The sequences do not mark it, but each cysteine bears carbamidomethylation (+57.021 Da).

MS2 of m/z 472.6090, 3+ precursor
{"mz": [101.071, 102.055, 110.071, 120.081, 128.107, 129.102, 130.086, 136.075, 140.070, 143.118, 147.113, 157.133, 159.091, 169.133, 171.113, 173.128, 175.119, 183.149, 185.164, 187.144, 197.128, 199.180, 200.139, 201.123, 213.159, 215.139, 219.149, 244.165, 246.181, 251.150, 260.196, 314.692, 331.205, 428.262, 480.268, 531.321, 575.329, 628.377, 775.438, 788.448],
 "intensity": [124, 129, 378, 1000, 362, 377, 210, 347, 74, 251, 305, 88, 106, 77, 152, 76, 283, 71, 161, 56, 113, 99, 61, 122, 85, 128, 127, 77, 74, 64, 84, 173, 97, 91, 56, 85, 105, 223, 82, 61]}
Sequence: GLGIISSNGKRWK
Match confidence: likely
Could also be: KAVIGDASETALLK (unlikely)
The fragments do not clearly separate these candidates.
Fragment matches for the leading candidate: {"129.102": "y1-H2O", "130.086": "y1-NH3", "143.118": "a2", "147.113": "y1", "159.091": "immonium W", "171.113": "b2", "200.139": "a3", "628.377": "b7", "788.448": "y6"}

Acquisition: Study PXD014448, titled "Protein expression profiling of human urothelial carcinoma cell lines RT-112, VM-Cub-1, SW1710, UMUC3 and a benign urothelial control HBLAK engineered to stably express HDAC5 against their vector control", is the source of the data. Sample: Homo sapiens. Sample conditions: strain: SW1710; material: cultured cells; genotype: HDAC5 overexpression (lentiviral); health: urothelial carcinoma; medium: DMEM GlutaMAX with 10% fetal calf serum. The protein sample was treated with trypsin for digestion. The measurements used Q Exactive as the mass spectrometer and HCD for fragmentation.